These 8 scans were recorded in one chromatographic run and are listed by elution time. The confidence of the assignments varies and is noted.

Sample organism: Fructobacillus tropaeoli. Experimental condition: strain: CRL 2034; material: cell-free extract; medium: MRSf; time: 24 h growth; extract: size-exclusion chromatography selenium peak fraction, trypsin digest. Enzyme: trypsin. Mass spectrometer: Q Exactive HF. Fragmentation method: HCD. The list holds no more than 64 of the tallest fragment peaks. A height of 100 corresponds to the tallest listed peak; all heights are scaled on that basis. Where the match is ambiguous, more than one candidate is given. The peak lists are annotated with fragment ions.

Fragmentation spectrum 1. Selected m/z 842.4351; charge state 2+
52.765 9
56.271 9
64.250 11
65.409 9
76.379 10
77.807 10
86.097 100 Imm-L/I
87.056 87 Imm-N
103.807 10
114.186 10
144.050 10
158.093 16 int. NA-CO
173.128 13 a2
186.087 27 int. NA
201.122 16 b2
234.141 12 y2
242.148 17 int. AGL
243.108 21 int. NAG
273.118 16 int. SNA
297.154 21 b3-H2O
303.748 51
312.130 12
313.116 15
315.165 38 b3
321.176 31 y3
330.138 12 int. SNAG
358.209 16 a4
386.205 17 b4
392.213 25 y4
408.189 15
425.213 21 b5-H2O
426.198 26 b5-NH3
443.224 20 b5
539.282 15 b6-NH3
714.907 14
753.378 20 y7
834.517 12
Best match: LSNAGLTVSSPTYASSK as its M+1 isotope
P(correct): 0.99
Formula: C72H119N19O27
Theoretical neutral mass: 1681.8523 Da
Cleavages seen: 8 of 16

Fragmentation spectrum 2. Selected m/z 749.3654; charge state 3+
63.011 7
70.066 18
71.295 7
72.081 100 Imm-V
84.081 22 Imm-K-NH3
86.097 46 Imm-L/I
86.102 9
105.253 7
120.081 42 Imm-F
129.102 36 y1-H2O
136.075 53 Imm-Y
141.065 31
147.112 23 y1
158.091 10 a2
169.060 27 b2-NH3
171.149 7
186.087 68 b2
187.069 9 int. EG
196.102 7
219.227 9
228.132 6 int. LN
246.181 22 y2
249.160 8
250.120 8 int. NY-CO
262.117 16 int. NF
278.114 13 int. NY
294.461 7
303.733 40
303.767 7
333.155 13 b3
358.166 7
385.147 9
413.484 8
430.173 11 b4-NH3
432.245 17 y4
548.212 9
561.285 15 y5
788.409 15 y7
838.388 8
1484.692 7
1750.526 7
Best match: ANFNYLNDKDYVVQEGEVK as its M+1 isotope
P(correct): 0.90
Formula: C100H149N25O34
Theoretical neutral mass: 2244.0699 Da
Cleavages seen: 7 of 18
Taxon: Fructobacillus tropaeoli

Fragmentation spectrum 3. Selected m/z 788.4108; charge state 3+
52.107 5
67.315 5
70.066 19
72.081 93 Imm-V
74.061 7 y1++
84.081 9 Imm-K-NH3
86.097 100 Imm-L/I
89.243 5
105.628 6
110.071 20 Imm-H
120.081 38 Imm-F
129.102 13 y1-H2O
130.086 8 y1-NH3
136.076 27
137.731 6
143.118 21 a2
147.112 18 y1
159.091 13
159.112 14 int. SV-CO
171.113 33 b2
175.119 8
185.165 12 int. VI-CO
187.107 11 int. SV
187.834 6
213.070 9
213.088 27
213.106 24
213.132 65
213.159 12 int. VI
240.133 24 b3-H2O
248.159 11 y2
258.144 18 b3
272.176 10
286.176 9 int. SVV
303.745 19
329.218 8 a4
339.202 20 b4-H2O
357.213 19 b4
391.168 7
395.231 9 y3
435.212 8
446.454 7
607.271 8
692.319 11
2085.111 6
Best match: VASVVIGTSSVDHLMDNLEFTK as its M+1 isotope
P(correct): 0.80

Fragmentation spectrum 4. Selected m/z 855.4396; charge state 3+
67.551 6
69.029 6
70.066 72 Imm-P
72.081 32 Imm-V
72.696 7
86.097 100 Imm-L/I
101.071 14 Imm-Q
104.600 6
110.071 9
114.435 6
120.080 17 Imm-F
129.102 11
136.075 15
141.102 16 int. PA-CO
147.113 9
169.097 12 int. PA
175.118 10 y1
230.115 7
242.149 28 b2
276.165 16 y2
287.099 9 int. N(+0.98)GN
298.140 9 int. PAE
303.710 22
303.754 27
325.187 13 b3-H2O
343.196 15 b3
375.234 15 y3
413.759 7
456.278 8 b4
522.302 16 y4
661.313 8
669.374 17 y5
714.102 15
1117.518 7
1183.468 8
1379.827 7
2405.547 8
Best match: IQTLLSVN(+0.98)GNPAESQDNLFFVTR
P(correct): 0.65
Next best: IQTLLSVNGN(+0.98)PAESQDNLFFVTR, probability 0.10; IQTLLSVNGNPAESQDN(+0.98)LFFVTR, probability 0.10
Taxon: Fructobacillus tropaeoli

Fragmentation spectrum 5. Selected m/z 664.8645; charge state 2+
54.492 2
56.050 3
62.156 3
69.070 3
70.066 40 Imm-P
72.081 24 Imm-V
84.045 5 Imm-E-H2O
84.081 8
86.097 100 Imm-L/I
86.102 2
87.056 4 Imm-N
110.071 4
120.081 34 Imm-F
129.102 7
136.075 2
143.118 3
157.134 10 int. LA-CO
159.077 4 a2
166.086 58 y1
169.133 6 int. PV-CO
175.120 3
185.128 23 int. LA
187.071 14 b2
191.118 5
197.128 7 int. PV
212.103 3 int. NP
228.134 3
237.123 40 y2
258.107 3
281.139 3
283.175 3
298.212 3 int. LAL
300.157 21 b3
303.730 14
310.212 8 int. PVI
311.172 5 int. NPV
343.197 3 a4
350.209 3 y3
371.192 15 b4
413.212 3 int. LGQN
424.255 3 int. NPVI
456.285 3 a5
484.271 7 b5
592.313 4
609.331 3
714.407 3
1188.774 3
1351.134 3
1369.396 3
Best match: GELALGQNPVIAF
P(correct): 0.99
Formula: C61H97N15O18
Theoretical neutral mass: 1327.7136 Da
Cleavages seen: 7 of 12
Taxon: Fructobacillus tropaeoli

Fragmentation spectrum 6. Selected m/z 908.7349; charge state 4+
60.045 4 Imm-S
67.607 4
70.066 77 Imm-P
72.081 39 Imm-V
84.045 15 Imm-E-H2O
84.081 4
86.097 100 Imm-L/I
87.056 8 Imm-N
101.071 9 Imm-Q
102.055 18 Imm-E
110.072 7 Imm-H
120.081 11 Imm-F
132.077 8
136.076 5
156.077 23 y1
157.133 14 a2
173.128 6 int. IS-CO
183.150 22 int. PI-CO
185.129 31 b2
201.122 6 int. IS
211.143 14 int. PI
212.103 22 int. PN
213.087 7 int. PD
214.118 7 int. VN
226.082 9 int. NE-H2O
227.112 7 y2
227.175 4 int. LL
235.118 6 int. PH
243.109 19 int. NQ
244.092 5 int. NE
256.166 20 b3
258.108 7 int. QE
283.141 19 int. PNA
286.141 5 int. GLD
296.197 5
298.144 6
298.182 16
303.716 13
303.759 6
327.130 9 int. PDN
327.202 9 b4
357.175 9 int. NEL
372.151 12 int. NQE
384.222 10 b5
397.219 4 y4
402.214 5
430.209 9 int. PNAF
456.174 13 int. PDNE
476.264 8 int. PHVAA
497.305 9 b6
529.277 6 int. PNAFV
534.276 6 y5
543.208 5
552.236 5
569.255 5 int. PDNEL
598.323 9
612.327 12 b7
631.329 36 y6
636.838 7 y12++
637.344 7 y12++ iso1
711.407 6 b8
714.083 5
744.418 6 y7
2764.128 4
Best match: IAAAGLDVVNQEPISPDNELLSLPNAFVLPHVAAH
P(correct): 0.90
Formula: C164H259N43O50
Theoretical neutral mass: 3630.9046 Da
Cleavages seen: 14 of 34

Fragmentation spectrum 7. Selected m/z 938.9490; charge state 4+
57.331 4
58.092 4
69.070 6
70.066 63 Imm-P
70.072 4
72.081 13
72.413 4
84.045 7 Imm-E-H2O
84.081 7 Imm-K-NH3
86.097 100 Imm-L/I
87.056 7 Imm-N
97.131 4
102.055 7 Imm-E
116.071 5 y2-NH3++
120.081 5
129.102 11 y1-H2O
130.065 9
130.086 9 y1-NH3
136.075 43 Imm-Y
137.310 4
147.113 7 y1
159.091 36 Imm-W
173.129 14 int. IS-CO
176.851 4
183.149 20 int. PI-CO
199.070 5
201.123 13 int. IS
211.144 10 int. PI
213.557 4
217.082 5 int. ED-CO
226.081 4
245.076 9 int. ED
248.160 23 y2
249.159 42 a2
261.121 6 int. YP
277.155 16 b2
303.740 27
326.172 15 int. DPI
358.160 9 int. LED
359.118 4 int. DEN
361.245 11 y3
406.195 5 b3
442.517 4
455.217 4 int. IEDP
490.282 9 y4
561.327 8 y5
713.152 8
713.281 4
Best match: YLEDLADRYPIISIEDPIDENNWDDWAEITK as its M+1 isotope
P(correct): 0.60

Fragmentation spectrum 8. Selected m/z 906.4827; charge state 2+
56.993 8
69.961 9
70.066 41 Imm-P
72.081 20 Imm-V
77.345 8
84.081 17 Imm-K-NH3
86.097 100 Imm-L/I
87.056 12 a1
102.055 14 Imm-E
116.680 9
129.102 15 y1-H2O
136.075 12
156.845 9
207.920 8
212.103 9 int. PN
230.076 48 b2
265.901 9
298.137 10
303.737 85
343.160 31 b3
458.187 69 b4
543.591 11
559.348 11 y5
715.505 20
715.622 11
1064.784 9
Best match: NDLDIPNEVLELIGEK as its M+1 isotope
P(correct): 0.55